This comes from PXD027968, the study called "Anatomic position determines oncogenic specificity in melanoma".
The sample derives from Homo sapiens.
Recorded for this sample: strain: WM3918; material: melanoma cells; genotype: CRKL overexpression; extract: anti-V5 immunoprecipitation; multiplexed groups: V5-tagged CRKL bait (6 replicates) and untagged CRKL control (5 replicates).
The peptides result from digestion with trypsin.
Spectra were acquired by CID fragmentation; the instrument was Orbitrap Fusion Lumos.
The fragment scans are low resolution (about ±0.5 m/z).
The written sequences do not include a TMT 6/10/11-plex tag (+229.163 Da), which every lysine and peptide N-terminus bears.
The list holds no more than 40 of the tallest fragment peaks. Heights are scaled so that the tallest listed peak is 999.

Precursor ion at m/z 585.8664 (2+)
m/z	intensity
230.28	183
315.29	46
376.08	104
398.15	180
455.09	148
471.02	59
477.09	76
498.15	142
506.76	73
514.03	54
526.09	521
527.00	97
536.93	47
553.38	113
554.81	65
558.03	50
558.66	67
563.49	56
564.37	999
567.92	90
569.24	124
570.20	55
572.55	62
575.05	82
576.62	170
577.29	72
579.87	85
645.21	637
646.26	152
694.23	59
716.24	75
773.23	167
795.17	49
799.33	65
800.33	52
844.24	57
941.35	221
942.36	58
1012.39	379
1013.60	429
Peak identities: 376.08 (y1+ +K), 477.09 (y2+ +T), 645.21 (y4+ +PA), 716.24 (y5+ +A), 773.23 (y6+ +G), 844.24 (y7+ +A), 398.15 (b2+ +PA), 455.09 (b3+ +G), 526.09 (b4+ +A), 694.23 (b6+ +PA), 795.17 (b7+ +T), 498.15 (a4+), 576.62 (precursor-H2O++), 527.00 (b4+ 13C), 646.26 (y4+ 13C)
First choice: PAGAPATK (confidence 99%)
Chemical formula: C47[13C]8H93N11[15N]2O14 | Explained intensity: 42% | Bond coverage: 6 of 7 | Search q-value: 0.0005 | Species: Homo sapiens | Observed mass: 1169.718 Da